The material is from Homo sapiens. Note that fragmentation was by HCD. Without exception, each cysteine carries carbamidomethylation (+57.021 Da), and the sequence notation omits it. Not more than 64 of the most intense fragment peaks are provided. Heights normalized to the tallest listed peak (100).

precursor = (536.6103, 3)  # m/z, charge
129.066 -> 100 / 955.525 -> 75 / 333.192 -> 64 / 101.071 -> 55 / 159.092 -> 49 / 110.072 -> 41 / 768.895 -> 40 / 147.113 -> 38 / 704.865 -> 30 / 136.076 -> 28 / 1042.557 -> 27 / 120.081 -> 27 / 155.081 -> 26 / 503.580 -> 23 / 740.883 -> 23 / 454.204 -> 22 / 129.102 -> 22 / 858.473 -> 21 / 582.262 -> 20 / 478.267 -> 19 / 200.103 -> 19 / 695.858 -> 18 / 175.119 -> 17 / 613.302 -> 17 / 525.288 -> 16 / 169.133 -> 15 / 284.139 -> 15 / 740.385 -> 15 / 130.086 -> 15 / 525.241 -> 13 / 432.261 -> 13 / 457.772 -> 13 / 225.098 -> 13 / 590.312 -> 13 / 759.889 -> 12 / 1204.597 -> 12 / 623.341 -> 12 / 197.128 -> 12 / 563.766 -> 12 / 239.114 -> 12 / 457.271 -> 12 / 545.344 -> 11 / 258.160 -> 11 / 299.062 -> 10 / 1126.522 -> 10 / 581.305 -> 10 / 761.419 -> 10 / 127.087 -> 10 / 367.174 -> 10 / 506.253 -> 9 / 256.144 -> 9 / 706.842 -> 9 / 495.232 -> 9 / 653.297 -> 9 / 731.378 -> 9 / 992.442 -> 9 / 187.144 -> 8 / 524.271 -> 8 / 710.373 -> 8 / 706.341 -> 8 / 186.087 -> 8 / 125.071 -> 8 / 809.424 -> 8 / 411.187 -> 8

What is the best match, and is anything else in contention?
AGAGATHSPPTDLVWK
Certainty: 0.99

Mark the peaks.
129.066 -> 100 [b2] / 955.525 -> 75 [y8] / 333.192 -> 64 [y2] / 101.071 -> 55 [a2] / 159.092 -> 49 [imm. W] / 110.072 -> 41 [imm. H] / 768.895 -> 40 [y15²⁺] / 147.113 -> 38 [y1] / 704.865 -> 30 [y13²⁺] / 136.076 -> 28 [none] / 1042.557 -> 27 [y9] / 120.081 -> 27 [none] / 155.081 -> 26 [none] / 503.580 -> 23 [none] / 740.883 -> 23 [y14²⁺+i] / 454.204 -> 22 [none] / 129.102 -> 22 [y1-H2O] / 858.473 -> 21 [y7] / 582.262 -> 20 [none] / 478.267 -> 19 [y8²⁺] / 200.103 -> 19 [b3] / 695.858 -> 18 [y13-H2O²⁺] / 175.119 -> 17 [none] / 613.302 -> 17 [none] / 525.288 -> 16 [none] / 169.133 -> 15 [none] / 284.139 -> 15 [none] / 740.385 -> 15 [y14²⁺] / 130.086 -> 15 [y1-NH3] / 525.241 -> 13 [none] / 432.261 -> 13 [y3] / 457.772 -> 13 [none] / 225.098 -> 13 [internal HS] / 590.312 -> 13 [y10²⁺] / 759.889 -> 12 [y15-H2O²⁺] / 1204.597 -> 12 [none] / 623.341 -> 12 [internal PPTDLV] / 197.128 -> 12 [none] / 563.766 -> 12 [none] / 239.114 -> 12 [b4-H2O] / 457.271 -> 12 [none] / 545.344 -> 11 [y4] / 258.160 -> 11 [none] / 299.062 -> 10 [none] / 1126.522 -> 10 [none] / 581.305 -> 10 [y10-H2O²⁺] / 761.419 -> 10 [y6] / 127.087 -> 10 [none] / 367.174 -> 10 [internal GATH] / 506.253 -> 9 [none] / 256.144 -> 9 [none] / 706.842 -> 9 [none] / 495.232 -> 9 [none] / 653.297 -> 9 [b8] / 731.378 -> 9 [y14-H2O²⁺] / 992.442 -> 9 [none] / 187.144 -> 8 [none] / 524.271 -> 8 [internal PPTDL] / 710.373 -> 8 [none] / 706.341 -> 8 [none] / 186.087 -> 8 [internal GAG] / 125.071 -> 8 [none] / 809.424 -> 8 [none] / 411.187 -> 8 [internal PPTD]

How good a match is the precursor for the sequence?
The computed m/z is 536.6107; the error is therefore -0.8 ppm.

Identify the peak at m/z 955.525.
The peak at m/z 955.525 comes from y8, that is, the last 8 residues (PPTDLVWK), charge 1+.